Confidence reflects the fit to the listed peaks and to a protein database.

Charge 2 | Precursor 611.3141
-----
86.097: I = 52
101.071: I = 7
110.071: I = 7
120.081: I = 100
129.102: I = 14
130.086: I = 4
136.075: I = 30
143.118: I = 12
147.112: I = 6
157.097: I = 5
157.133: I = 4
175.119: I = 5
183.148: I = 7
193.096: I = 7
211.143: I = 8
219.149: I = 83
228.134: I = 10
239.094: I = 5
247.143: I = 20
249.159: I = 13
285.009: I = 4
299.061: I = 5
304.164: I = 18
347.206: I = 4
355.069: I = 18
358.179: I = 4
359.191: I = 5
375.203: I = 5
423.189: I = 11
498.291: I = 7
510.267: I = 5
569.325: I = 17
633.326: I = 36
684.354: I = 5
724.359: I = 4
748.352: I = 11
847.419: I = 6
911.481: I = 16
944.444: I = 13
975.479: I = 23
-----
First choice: FVGAVDPIM(ox)EK
Confidence: 0.99
Lower-ranked matches: nothing close
Mods: oxidation on M9; Chemical formula: C55H88N12O17S; Error: +2.1 ppm; Matched intensity: 76%; Cleavages seen: 7 of 10; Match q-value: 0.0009; Neutral mass: 1220.614 Da; Order taken from the database: F1-V2, P7-I8, M9-E10
Ions assigned: 86.097 = imm. L/I, 120.081 = imm. F, 129.102 = y1-H2O, 130.086 = y1-NH3, 147.112 = y1, 157.097 = int VG, 183.148 = int PI-CO, 211.143 = int PI, 219.149 = a2, 228.134 = int VGA, 247.143 = b2, 304.164 = b3, 347.206 = a4, 358.179 = int PIM(ox), 359.191 = y3-CH4SO, 375.203 = b4, 423.189 = y3, 569.325 = y5-CH4SO, 633.326 = y5, 684.354 = y6-CH4SO, 748.352 = y6, 847.419 = y7, 911.481 = y9-CH4SO, 975.479 = y9

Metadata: The sample: material: liver. The peptides come from proteins digested with trypsin. Fragmentation type: HCD.